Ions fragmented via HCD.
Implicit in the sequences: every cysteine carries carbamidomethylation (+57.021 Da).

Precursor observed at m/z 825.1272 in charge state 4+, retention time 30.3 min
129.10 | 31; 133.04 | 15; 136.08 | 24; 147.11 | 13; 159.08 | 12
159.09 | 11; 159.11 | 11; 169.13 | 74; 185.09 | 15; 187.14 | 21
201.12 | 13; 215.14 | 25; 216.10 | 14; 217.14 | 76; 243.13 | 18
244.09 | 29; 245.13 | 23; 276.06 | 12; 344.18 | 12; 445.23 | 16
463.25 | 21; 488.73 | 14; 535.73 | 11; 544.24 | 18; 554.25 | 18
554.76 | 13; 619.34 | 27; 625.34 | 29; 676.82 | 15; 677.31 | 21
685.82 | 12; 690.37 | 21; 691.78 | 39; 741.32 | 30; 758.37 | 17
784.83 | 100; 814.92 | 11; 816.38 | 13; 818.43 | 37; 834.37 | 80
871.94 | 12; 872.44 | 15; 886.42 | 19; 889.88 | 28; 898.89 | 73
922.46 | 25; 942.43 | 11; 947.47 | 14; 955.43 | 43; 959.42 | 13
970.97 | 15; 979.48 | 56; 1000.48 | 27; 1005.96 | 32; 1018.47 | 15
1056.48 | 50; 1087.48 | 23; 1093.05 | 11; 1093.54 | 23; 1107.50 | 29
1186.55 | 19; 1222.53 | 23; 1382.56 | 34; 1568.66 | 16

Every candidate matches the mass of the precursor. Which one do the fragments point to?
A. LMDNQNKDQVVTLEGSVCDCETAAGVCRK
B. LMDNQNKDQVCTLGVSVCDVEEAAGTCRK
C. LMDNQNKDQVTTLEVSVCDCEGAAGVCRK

Option C. Matched b and y ions stand at 11 for A, 9 for B and 24 for C.

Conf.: high, 99%
Ions assigned: 147.11 (y1); 463.25 (y3); 619.34 (y5); 690.37 (y6); 818.43 (y8); 947.47 (y9); 1107.50 (y10); 554.25 (y10++); 1222.53 (y11); 1382.56 (y12); 691.78 (y12++); 741.32 (y13++); 1568.66 (y14); 784.83 (y14++); 834.37 (y15++); 898.89 (y16++); 955.43 (y17++); 1005.96 (y18++); 1056.48 (y19++); 245.13 (b2); 959.42 (b8); 1087.48 (b9); 544.24 (b9++); 1186.55 (b10); 129.10 (y1-H2O); 889.88 (y16-H2O++); 535.73 (b9-NH3++); 685.82 (b12-H2O++); 217.14 (a2); 187.14 (int TL-CO); 201.12 (int VT); 215.14 (int TL); 216.10 (int DQ-CO); 243.13 (int LE); 244.09 (int DQ); 276.06 (int CD); 344.18 (int TLE); 445.23 (int TTLE); 133.04 (imm C(cam))